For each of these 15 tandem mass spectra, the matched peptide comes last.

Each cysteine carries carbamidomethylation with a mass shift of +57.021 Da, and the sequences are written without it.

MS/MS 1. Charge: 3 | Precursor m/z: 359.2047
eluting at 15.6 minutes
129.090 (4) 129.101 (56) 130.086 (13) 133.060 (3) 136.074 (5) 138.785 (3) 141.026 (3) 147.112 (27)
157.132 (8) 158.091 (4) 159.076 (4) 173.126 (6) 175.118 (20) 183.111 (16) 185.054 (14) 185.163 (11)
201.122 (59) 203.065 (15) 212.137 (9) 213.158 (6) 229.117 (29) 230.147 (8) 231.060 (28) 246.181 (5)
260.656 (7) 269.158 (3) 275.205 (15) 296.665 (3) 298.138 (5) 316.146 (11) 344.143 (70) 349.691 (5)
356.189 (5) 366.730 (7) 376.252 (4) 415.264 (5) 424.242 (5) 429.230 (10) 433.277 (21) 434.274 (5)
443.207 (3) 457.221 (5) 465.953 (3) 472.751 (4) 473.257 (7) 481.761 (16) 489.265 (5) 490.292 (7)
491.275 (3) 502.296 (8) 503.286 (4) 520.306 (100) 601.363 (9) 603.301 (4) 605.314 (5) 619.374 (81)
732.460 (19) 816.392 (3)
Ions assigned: 129.101 [y1-H2O], 130.086 [y1-NH3], 147.112 [y1], 159.076 [internal-GT], 185.163 [internal-IV-CO], 201.122 [a2], 203.065 [internal-DD-CO], 212.137 [internal-TK-H2O], 213.158 [internal-IV], 229.117 [b2], 230.147 [internal-TK], 231.060 [internal-DD], 260.656 [y5++], 275.205 [y2], 316.146 [a3], 344.143 [b3], 366.730 [y7++], 376.252 [y3], 415.264 [y4-H2O], 424.242 [y8++], 429.230 [a4], 433.277 [y4], 457.221 [b4], 472.751 [y9-H2O++], 481.761 [y9++], 502.296 [y5-H2O], 503.286 [y5-NH3], 520.306 [y5], 601.363 [y6-H2O], 619.374 [y6], 732.460 [y7]
Best candidate: IDDIVSGTKK
Est. probability: 0.99
Molecular formula: C46H82N12O17
Calculated monoisotopic mass: 1074.5921 Da
Share of listed intensity explained: 81%
Protein's organism: Caenorhabditis elegans
Measured neutral mass: 1074.592 Da
Residues whose order the peaks leave open: none

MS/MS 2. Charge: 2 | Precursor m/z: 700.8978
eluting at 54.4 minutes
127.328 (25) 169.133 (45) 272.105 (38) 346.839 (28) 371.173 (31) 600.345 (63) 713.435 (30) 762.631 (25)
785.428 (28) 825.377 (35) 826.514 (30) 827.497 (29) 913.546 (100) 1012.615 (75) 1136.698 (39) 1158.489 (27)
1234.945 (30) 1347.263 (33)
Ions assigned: 272.105 [b3-H2O], 371.173 [b4-H2O], 600.345 [y5], 713.435 [y6], 826.514 [y7], 913.546 [y8], 1012.615 [y9]
Best candidate: MASVVSILPSLQR
Est. probability: 0.90
Molecular formula: C61H109N17O18S
Calculated monoisotopic mass: 1399.7857 Da
Share of listed intensity explained: 52%
Protein's organism: Caenorhabditis elegans
Measured neutral mass: 1399.781 Da
Residues whose order the peaks leave open: M1-V4, P9-R13

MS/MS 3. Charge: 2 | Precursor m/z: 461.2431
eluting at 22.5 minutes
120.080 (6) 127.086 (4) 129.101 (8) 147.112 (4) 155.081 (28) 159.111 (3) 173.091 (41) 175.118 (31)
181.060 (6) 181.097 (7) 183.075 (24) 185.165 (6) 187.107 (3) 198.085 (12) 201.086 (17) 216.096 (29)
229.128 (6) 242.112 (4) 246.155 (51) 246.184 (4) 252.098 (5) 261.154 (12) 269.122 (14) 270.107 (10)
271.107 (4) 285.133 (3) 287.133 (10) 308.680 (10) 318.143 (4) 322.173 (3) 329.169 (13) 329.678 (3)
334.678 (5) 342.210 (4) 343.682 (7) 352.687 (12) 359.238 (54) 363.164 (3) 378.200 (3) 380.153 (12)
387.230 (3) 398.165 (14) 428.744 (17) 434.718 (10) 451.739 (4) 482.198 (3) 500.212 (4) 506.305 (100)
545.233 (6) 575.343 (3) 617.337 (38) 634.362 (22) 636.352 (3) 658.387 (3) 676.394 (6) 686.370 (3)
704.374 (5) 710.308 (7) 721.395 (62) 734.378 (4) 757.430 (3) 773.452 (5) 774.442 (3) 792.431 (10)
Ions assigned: 120.080 [Imm-F], 173.091 [a2], 175.118 [y1], 183.075 [b2-H2O], 198.085 [internal-SQ-H2O], 201.086 [b2], 216.096 [internal-SQ], 229.128 [y2-NH3], 246.155 [y2], 269.122 [internal-ASQ-H2O], 270.107 [b3-H2O], 287.133 [internal-ASQ], 342.210 [y3-NH3], 352.687 [y6-NH3++], 359.238 [y3], 363.164 [internal-SQF], 398.165 [b4-H2O], 506.305 [y4], 545.233 [b5-H2O], 617.337 [y5-NH3], 634.362 [y5], 704.374 [y6-NH3], 721.395 [y6], 792.431 [y7]
Best candidate: EASQFLAR
Est. probability: 0.99
Molecular formula: C40H64N12O13
Calculated monoisotopic mass: 920.4716 Da
Share of listed intensity explained: 71%
Protein's organism: Caenorhabditis elegans
Measured neutral mass: 920.472 Da
Residues whose order the peaks leave open: none

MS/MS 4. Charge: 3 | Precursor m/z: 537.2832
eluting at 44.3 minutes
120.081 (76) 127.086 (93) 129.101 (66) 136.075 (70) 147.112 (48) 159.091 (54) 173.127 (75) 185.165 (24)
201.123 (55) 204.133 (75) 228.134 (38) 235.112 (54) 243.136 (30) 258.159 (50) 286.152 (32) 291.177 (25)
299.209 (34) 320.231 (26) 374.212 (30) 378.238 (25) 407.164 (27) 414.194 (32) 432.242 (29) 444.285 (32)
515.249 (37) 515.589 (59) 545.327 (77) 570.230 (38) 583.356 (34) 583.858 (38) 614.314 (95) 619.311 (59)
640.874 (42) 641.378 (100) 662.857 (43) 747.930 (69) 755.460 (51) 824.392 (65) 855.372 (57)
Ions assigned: 129.101 [y1-H2O], 136.075 [Imm-Y], 147.112 [y1], 159.091 [Imm-W], 204.133 [y2], 258.159 [a2], 286.152 [b2], 378.238 [y7++], 407.164 [internal-PHGD], 432.242 [y4], 545.327 [y5], 570.230 [internal-PHGDY], 614.314 [y11++], 641.378 [y6-NH3], 755.460 [y7], 855.372 [b7]
Best candidate: VWPHGDYPLIEVGK
Est. probability: 0.99
Molecular formula: C77H112N18O20
Calculated monoisotopic mass: 1608.8300 Da
Share of listed intensity explained: 46%
Measured neutral mass: 1608.828 Da
Residues whose order the peaks leave open: V1-W2, H4-Y7, P8-L9, E11-V12

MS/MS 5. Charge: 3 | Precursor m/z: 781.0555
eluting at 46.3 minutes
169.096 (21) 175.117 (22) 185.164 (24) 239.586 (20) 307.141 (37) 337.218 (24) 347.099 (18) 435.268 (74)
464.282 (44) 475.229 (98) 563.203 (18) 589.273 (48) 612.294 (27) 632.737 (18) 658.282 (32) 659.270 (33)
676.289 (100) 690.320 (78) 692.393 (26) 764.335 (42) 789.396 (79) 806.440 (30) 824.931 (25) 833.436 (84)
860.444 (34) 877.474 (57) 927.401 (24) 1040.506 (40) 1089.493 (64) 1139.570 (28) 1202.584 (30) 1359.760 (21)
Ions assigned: 169.096 [internal-PA], 307.141 [y2], 464.282 [internal-PPGIV], 475.229 [y4], 563.203 [b5], 589.273 [y5], 612.294 [b6-CH4SO], 658.282 [b6-H2O], 659.270 [b6-NH3], 676.289 [b6], 690.320 [y6], 789.396 [y7], 824.931 [y16-NH3++], 833.436 [y16++], 860.444 [y8], 927.401 [b9], 1040.506 [b10], 1089.493 [y10], 1139.570 [b11], 1202.584 [y11]
Best candidate: ATEM[+15.9949]NIPPGIVLDNAVTNPACK
Est. probability: 0.99
Molecular formula: C99H165N27O34S2
Calculated monoisotopic mass: 2340.1454 Da
Share of listed intensity explained: 71%
Protein's organism: Caenorhabditis elegans
Measured neutral mass: 2340.145 Da
Residues whose order the peaks leave open: A1-N5, P7-G9, D13-N14, P19-A20, C21-K22

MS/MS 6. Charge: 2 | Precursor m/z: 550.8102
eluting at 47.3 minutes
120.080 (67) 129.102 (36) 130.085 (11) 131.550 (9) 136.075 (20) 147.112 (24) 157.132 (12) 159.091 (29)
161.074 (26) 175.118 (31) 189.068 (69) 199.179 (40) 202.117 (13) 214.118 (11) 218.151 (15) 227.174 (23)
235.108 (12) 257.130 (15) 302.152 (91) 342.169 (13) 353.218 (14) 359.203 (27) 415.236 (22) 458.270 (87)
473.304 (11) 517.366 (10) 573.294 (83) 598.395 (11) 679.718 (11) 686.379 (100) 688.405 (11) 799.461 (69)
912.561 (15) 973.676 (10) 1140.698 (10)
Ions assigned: 161.074 [a2], 175.118 [y1], 189.068 [b2], 199.179 [internal-LL-CO], 227.174 [internal-LL], 302.152 [b3], 359.203 [y3], 415.236 [b4], 458.270 [y4], 573.294 [y5], 686.379 [y6], 799.461 [y7]
Best candidate: GMLLIDVPSR
Est. probability: 0.99
Molecular formula: C48H85N13O14S
Calculated monoisotopic mass: 1099.6060 Da
Share of listed intensity explained: 63%
Protein's organism: Caenorhabditis elegans
Measured neutral mass: 1099.606 Da
Residues whose order the peaks leave open: G1-M2, P8-S9

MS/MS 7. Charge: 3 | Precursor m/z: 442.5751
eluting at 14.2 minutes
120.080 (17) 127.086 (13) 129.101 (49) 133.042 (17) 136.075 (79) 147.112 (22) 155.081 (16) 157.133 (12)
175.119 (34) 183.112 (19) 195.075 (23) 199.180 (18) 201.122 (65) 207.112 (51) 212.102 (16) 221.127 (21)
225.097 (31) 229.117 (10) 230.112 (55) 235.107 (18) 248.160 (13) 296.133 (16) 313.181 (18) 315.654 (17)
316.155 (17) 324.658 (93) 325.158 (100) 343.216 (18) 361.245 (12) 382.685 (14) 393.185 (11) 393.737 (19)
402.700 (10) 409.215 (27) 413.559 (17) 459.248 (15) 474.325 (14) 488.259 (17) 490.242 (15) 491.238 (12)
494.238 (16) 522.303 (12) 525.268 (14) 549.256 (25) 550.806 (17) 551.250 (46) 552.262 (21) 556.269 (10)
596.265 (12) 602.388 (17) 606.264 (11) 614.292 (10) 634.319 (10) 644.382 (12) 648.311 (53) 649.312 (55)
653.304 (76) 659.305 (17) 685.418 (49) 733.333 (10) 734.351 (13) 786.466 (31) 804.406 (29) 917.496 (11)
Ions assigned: 133.042 [Imm-C(cam)], 175.119 [y1], 225.097 [b2], 296.133 [b3], 409.215 [b4], 413.559 [y10+++], 459.248 [y7++], 522.303 [b5], 644.382 [y5], 804.406 [y6], 917.496 [y7]
Best candidate: SHAIICNNLKR
Est. probability: 0.90
Molecular formula: C55H96N20O16S
Calculated monoisotopic mass: 1324.7034 Da
Share of listed intensity explained: 13%
Protein's organism: Caenorhabditis elegans
Measured neutral mass: 1324.703 Da
Residues whose order the peaks leave open: N7-K10

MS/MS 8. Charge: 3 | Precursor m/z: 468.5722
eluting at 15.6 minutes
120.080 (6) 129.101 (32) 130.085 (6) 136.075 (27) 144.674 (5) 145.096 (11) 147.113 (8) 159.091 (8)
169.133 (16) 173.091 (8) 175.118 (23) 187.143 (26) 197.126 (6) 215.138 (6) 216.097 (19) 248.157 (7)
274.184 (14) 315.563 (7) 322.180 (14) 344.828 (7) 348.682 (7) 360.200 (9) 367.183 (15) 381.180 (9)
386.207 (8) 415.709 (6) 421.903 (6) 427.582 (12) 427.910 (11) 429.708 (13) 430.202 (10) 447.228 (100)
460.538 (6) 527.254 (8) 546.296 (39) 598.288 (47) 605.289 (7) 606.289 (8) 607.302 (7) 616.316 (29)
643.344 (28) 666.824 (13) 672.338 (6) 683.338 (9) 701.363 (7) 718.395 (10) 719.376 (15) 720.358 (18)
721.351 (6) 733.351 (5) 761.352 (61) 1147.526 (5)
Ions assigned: 136.075 [Imm-Y], 145.096 [a2], 169.133 [internal-PV-CO], 173.091 [b2], 175.118 [y1], 197.126 [internal-PV], 322.180 [y6++], 360.200 [y3], 381.180 [b7++], 386.207 [b4], 429.708 [b8++], 430.202 [y4-NH3], 447.228 [y4], 546.296 [y5], 598.288 [b6], 606.289 [b12-H2O++], 607.302 [y11-H2O++], 616.316 [y11++], 643.344 [y6], 666.824 [y12++], 761.352 [b7]
Best candidate: ATGRPDYPVSANR
Est. probability: 0.99
Molecular formula: C59H94N20O20
Calculated monoisotopic mass: 1402.6953 Da
Share of listed intensity explained: 61%
Protein's organism: Caenorhabditis elegans
Measured neutral mass: 1402.695 Da
Residues whose order the peaks leave open: G3-R4, P5-D6, A11-N12

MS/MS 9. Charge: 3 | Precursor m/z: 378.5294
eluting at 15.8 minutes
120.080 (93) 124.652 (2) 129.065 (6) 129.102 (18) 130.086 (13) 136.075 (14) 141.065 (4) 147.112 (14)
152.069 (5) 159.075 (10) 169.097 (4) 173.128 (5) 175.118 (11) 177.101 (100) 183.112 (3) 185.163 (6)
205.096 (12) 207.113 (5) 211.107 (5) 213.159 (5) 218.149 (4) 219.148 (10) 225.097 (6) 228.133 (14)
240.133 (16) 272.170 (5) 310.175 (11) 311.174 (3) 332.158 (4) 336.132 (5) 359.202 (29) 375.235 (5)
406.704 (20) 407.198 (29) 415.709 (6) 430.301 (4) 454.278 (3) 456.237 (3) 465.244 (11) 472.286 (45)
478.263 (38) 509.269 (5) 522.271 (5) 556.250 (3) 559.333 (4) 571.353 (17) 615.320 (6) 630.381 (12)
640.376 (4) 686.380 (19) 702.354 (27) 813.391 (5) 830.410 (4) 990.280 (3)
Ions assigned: 120.080 [Imm-F], 129.102 [y1-H2O], 130.086 [y1-NH3], 136.075 [Imm-Y], 147.112 [y1], 169.097 [internal-PA], 177.101 [a2], 205.096 [b2], 225.097 [internal-SH], 228.133 [internal-VQ], 310.175 [y2], 332.158 [internal-PAY], 406.704 [y7-H2O++], 407.198 [y7-NH3++], 415.709 [y7++], 456.237 [y8-H2O++], 465.244 [y8++], 478.263 [y4], 615.320 [y5], 702.354 [y6], 813.391 [y7-NH3], 830.410 [y7]
Best candidate: GFVQSHPAYK
Est. probability: 0.99
Molecular formula: C53H76N14O14
Calculated monoisotopic mass: 1132.5665 Da
Share of listed intensity explained: 63%
Protein's organism: Caenorhabditis elegans
Measured neutral mass: 1132.566 Da
Residues whose order the peaks leave open: G1-F2, P7-A8

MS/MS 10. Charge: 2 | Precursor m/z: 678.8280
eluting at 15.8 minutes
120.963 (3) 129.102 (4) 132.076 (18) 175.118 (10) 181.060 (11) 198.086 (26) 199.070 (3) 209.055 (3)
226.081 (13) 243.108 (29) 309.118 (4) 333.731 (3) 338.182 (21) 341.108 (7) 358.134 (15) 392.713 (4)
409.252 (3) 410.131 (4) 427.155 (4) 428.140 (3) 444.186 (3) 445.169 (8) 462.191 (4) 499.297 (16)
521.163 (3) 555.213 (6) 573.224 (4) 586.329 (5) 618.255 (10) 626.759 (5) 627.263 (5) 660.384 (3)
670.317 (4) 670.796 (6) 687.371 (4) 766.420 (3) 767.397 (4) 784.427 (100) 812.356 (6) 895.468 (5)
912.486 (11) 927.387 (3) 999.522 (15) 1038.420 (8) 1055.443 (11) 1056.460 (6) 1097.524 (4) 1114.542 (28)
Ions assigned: 175.118 [y1], 226.081 [b2-NH3], 243.108 [b2], 341.108 [b3-NH3], 358.134 [b3], 392.713 [y7++], 427.155 [b4-H2O], 428.140 [b4-NH3], 445.169 [b4], 499.297 [y4], 555.213 [b5-H2O], 573.224 [b5], 586.329 [y5], 670.317 [parent-NH3++], 687.371 [y6], 766.420 [y7-H2O], 767.397 [y7-NH3], 784.427 [y7], 895.468 [y8-NH3], 912.486 [y8], 999.522 [y9], 1097.524 [y10-NH3], 1114.542 [y10]
Best candidate: NQDSQPTSPINR
Est. probability: 0.99
Molecular formula: C54H89N19O22
Calculated monoisotopic mass: 1355.6430 Da
Share of listed intensity explained: 63%
Protein's organism: Caenorhabditis elegans
Measured neutral mass: 1355.641 Da
Residues whose order the peaks leave open: N1-Q2, P9-N11

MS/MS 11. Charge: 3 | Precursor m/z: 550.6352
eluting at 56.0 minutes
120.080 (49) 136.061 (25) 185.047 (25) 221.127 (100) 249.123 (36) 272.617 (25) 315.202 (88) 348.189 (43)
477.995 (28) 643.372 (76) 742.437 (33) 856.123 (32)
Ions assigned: 120.080 [Imm-F], 221.127 [a2], 249.123 [b2], 315.202 [y3], 348.189 [b3], 643.372 [y6], 742.437 [y7]
Best candidate: TFVALFNDVTQVPAK
Est. probability: 0.90
Molecular formula: C77H120N18O22
Calculated monoisotopic mass: 1648.8825 Da
Share of listed intensity explained: 76%
Protein's organism: Caenorhabditis elegans
Measured neutral mass: 1648.884 Da
Residues whose order the peaks leave open: T1-F2, A4-D8, T10-V12, P13-K15

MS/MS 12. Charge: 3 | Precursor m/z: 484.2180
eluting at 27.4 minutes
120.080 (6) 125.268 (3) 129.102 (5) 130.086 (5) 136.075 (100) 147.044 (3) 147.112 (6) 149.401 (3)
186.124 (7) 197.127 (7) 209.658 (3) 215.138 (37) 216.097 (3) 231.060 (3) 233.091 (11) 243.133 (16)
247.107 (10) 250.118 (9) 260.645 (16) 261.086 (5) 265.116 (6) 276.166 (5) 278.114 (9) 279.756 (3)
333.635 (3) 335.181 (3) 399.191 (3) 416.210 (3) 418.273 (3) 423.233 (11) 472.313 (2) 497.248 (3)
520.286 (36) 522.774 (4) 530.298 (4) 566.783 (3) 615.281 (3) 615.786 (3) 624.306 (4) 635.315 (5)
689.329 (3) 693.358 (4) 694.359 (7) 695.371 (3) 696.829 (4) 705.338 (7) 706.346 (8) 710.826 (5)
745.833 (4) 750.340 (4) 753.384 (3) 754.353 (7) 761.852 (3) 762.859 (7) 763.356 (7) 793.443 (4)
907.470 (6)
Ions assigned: 120.080 [Imm-F], 215.138 [a2], 243.133 [b2], 260.645 [y4++], 276.166 [y2], 423.233 [y3], 520.286 [y4], 635.315 [y5], 750.340 [y6]
Best candidate: IEENSQDDPFTR
Est. probability: 0.99
Molecular formula: C60H91N17O25
Calculated monoisotopic mass: 1449.6372 Da
Share of listed intensity explained: 29%
Protein's organism: Caenorhabditis elegans
Measured neutral mass: 1449.632 Da
Residues whose order the peaks leave open: I1-E2, E3-Q6, T11-R12

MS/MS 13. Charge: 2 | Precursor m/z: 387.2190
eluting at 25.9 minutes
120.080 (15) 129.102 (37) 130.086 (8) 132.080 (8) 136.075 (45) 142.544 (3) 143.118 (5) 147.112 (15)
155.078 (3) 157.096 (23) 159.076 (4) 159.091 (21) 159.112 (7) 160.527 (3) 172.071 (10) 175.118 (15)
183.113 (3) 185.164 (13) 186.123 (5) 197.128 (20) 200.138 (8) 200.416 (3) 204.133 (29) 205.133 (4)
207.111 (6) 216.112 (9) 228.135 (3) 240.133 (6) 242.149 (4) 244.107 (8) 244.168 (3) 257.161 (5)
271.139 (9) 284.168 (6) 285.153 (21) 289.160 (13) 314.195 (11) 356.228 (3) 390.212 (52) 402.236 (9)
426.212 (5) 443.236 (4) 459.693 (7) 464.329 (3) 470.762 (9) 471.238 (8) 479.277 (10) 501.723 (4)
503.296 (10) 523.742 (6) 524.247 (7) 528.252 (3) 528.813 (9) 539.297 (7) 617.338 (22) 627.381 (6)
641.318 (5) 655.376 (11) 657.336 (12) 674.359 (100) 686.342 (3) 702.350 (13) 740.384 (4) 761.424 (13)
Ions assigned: 129.102 [a2], 130.086 [y1-NH3], 147.112 [y1], 157.096 [b2], 159.091 [Imm-W], 172.071 [internal-GN], 186.123 [y2-H2O], 200.138 [internal-NI-CO], 204.133 [y2], 216.112 [internal-WG-CO], 228.135 [internal-NI], 244.107 [internal-WG], 271.139 [b3], 285.153 [internal-GNI], 390.212 [y3], 503.296 [y4], 617.338 [y5], 657.336 [y6-NH3], 674.359 [y6]
Best candidate: VGNIWGK
Est. probability: 0.99
Molecular formula: C36H56N10O9
Calculated monoisotopic mass: 772.4232 Da
Share of listed intensity explained: 53%
Protein's organism: Caenorhabditis elegans
Measured neutral mass: 772.423 Da
Residues whose order the peaks leave open: none

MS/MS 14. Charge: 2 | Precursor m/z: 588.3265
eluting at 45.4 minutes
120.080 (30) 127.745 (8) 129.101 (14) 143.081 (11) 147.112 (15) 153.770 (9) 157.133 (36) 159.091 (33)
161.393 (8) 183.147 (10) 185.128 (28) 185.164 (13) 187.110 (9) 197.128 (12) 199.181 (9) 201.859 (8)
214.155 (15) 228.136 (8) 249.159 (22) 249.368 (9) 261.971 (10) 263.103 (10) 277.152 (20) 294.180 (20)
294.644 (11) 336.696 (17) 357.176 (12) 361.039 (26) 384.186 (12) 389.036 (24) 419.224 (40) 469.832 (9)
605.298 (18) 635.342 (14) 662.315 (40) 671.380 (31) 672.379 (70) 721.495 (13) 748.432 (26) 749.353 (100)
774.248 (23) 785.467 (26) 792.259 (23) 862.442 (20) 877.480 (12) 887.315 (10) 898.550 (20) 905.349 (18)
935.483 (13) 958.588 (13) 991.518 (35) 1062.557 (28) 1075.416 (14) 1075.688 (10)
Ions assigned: 120.080 [Imm-F], 129.101 [y1-H2O], 147.112 [y1], 157.133 [a2], 185.128 [b2], 277.152 [y2-NH3], 294.180 [y2], 357.176 [internal-NEL], 635.342 [y5], 748.432 [y6], 877.480 [y7], 991.518 [y8], 1062.557 [y9]
Best candidate: IANELNNIFK
Est. probability: 0.99
Molecular formula: C53H86N14O16
Calculated monoisotopic mass: 1174.6346 Da
Share of listed intensity explained: 27%
Protein's organism: Caenorhabditis elegans
Measured neutral mass: 1174.638 Da
Residues whose order the peaks leave open: N6-I8

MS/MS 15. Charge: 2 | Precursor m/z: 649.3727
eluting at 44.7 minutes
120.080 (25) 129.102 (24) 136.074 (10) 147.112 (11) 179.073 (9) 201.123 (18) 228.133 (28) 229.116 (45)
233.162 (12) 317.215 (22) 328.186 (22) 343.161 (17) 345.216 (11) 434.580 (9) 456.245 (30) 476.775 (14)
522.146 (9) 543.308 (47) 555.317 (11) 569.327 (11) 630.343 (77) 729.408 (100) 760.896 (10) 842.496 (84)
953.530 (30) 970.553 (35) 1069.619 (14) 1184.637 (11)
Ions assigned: 129.102 [y1-H2O], 147.112 [y1], 201.123 [a2], 228.133 [internal-VQ], 229.116 [b2], 317.215 [y3], 328.186 [b3], 343.161 [internal-DVQ], 456.245 [b4], 476.775 [y9-H2O++], 543.308 [y5], 569.327 [b5], 630.343 [y6], 729.408 [y7], 842.496 [y8], 953.530 [y9-NH3], 970.553 [y9], 1069.619 [y10], 1184.637 [y11]
Best candidate: IDVQLVSPEGLK
Est. probability: 0.99
Molecular formula: C58H100N14O19
Calculated monoisotopic mass: 1296.7289 Da
Share of listed intensity explained: 86%
Protein's organism: Caenorhabditis elegans
Measured neutral mass: 1296.731 Da
Residues whose order the peaks leave open: P8-E9, G10-L11

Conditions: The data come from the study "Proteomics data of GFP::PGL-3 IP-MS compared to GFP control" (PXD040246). The sample analysed here came from Caenorhabditis elegans. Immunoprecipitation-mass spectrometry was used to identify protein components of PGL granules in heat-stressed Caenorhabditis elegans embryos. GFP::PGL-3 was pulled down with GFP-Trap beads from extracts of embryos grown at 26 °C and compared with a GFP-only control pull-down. Recorded for this sample: material: embryos; treatment: heat stress (26 °C); extract: GFP-Trap immunoprecipitation. Proteolytic enzyme: trypsin. Spectra were recorded on Orbitrap Exploris 480 using HCD fragmentation.